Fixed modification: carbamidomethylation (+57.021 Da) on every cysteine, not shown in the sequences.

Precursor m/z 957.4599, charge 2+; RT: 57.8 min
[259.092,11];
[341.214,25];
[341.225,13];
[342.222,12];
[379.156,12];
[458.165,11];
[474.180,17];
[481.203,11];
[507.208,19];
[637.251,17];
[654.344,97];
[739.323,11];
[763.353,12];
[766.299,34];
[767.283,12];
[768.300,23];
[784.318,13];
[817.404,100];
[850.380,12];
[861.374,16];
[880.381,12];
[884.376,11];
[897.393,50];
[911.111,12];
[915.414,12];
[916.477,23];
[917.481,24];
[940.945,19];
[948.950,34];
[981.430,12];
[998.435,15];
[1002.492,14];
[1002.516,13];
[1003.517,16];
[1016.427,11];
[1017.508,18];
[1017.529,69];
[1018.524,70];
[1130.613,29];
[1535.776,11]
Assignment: YNTEEFITVYPTDPPK (very strong, 99%)
Molecular formula: C89H128N18O29
Calculated mass: 1912.9095 Da
Precursor error: -2.2 ppm
Explained intensity: 74%
Organism: Homo sapiens
Interpreted peaks:
259.092  EE internal
341.214  y3
379.156  b3
474.180  NTEE internal
507.208  TEEF internal
637.251  b5
654.344  y6
766.299  b6-18
767.283  b6-17
784.318  b6
817.404  y7
880.381  b7-17
897.393  b7
916.477  y8
917.481  y8 13C
948.950  prec-17(2+)
981.430  b8-17
998.435  b8
1017.529  y9
1018.524  y9 13C
1130.613  y10
1535.776  y13

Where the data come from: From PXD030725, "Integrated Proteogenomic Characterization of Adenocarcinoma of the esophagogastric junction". The biological source of the sample is Homo sapiens. Recorded for this sample: material: esophagogastric junction tissue. The proteins had been digested by trypsin. The data come from autoflex.